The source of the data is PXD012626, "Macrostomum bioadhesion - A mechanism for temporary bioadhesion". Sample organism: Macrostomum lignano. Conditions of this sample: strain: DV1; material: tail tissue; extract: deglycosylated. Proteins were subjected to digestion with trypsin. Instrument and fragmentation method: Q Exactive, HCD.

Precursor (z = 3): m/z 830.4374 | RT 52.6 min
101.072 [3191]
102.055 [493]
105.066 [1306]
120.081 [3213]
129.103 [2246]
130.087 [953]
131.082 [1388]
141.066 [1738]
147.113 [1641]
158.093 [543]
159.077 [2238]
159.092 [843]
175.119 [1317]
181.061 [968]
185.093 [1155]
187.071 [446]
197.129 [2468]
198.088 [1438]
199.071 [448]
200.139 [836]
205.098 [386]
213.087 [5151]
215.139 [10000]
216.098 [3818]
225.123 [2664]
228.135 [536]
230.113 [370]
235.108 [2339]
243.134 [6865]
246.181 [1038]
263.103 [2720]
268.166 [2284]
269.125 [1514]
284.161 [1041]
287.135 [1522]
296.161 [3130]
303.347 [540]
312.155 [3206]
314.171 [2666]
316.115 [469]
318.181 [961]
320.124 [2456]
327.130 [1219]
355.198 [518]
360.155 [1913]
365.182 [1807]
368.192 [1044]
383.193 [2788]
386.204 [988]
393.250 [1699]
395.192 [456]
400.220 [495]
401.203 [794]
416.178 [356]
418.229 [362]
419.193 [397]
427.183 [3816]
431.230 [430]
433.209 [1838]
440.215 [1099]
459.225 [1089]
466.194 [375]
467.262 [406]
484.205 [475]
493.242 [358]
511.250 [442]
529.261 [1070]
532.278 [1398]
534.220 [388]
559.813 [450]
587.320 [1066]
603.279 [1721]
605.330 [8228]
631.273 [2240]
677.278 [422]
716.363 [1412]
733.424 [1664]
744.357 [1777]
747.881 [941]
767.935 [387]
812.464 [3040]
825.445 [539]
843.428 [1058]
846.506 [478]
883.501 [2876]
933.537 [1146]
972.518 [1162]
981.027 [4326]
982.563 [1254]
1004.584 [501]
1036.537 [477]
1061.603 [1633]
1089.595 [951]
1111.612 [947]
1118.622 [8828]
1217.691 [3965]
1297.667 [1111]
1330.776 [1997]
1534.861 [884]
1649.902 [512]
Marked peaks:
a2: 215.139
y11: 1118.622
y5: 605.330
b2: 243.134
PD internal: 213.087
y19 2+: 981.027
y12: 1217.691
SQ internal: 216.098
PDVD internal: 427.183
imm F: 120.081
PDV internal: 312.155
imm Q: 101.072
b3-H2O: 296.161
b4-H2O: 383.193
DF internal: 263.103
b3: 314.171
b2-H2O: 225.123
y3 2+: 197.129
DGF internal: 320.124
DF-CO internal: 235.108
y1-H2O: 129.103
PDVDGF internal: 631.273
AS internal: 159.077
y13: 1330.776
PDF internal: 360.155
DGFL internal: 433.209
AS-H2O internal: 141.066
y3: 393.250
y6: 733.424
y1: 147.113
y10: 1061.603
ASQ internal: 287.135
ASQ-H2O internal: 269.125
SQ-H2O internal: 198.088
AS-CO internal: 131.082
y19-NH3 2+: 972.518
PD-CO internal: 185.093
y8: 933.537
QPDV internal: 440.215
PDFV internal: 459.225
b5: 529.261
y5-H2O: 587.320
y2: 246.181
GFL internal: 318.181
y1-NH3: 130.087
y15: 1534.861
b4: 401.203
y16 2+: 825.445
y16: 1649.902
y9: 1004.584
LASQ internal: 400.220
a1: 102.055
y7: 846.506
y20-NH3 2+: 1036.537
PDVDG internal: 484.205
y11 2+: 559.813
b5-H2O: 511.250
VDGF internal: 419.193
y15 2+: 767.935
GF internal: 205.098
Hits: {"ELASQPDVDGFLVGGASLKPDFVK": "99%"}
Modifications: none
Calculated mass: 2488.2850 Da
Mass error: +2.2 ppm
Intensity explained: 77%
Precursor neutral mass: 2488.290 Da
Residues whose order the peaks leave open: E1-L2, P6-V8, G10-F11, P20-D21